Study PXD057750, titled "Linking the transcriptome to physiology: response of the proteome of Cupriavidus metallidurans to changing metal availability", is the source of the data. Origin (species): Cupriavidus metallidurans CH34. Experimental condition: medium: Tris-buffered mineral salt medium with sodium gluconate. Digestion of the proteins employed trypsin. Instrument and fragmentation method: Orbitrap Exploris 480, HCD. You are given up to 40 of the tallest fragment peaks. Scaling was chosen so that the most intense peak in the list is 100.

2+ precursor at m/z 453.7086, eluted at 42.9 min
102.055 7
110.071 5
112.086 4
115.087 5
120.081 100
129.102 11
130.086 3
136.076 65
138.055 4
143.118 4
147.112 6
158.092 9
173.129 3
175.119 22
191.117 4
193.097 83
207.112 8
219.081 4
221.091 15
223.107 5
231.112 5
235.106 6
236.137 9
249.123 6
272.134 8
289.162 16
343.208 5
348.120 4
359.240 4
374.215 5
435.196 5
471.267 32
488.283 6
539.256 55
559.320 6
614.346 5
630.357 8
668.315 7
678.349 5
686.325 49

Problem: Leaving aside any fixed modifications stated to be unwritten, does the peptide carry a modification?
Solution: No modification to report.

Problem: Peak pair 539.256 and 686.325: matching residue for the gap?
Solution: Gap of 147.069 observed, consistent with residue mass 147.068 for phenylalanine (F).

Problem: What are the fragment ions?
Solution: 175.12 y1 | 289.16 y3 | 539.26 y5 | 686.33 y6 | 221.09 b2 | 158.09 y1-NH3 | 272.13 y3-NH3 | 435.20 y4-NH3 | 668.32 y6-H2O | 193.10 a2 | 207.11 FS-CO internal | 235.11 FS internal | 112.09 imm R-NH3 | 120.08 imm F | 136.08 imm Y

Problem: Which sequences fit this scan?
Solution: GYFSYGGR (98%)
Probable co-eluting peptide: EFAAEIAR/2 at m/z 453.74, with 359.24 y3 | 488.28 y4 | 559.32 y5 | 630.36 y6